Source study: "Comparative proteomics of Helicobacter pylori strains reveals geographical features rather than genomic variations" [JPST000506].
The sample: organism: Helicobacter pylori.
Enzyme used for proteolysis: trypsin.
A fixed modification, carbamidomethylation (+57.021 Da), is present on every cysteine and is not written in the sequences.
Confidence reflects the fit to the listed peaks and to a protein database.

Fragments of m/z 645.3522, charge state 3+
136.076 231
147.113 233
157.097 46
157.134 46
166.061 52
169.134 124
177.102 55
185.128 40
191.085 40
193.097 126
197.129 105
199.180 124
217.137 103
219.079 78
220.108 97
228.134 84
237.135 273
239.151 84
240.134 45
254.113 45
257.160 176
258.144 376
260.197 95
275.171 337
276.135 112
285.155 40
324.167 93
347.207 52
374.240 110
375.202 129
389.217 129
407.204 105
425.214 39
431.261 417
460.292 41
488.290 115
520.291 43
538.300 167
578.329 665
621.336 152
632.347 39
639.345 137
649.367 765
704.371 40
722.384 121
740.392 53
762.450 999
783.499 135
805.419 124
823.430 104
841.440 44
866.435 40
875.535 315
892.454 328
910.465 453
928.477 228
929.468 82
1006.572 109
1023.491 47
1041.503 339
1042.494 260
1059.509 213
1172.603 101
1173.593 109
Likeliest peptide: VHSTLTTTSMILAFGVQK
Confidence: 99%
Also possible: none found
PTMs: none | Theoretical neutral mass: 1933.0343 Da | Matched intensity: 79% | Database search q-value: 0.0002 | Organism: Helicobacter pylori | Measured neutral mass: 1933.035 Da
Peak annotations: 147.113 = y1 | 157.097 = internal GV | 157.134 = internal LA-CO | 185.128 = internal LA | 191.085 = internal SM-CO | 219.079 = internal SM | 228.134 = internal VQ | 237.135 = b2 | 257.160 = y2-H2O | 258.144 = y2-NH3 | 275.171 = y2 | 276.135 = internal AFG | 285.155 = internal GVQ | 324.167 = b3 | 374.240 = y3 | 375.202 = internal AFGV | 389.217 = internal LAFG | 407.204 = b4-H2O | 425.214 = b4 | 431.261 = y4 | 520.291 = b5-H2O | 538.300 = b5 | 578.329 = y5 | 621.336 = b6-H2O | 639.345 = b6 | 649.367 = y6 | 722.384 = b7-H2O | 740.392 = b7 | 762.450 = y7 | 823.430 = b8-H2O | 841.440 = b8 | 875.535 = y8 | 910.465 = b9-H2O | 928.477 = b9 | 929.468 = b9 isotope | 1006.572 = y9 | 1041.503 = b10-H2O | 1042.494 = b10-H2O isotope | 1059.509 = b10 | 1172.603 = b11 | 1173.593 = b11 isotope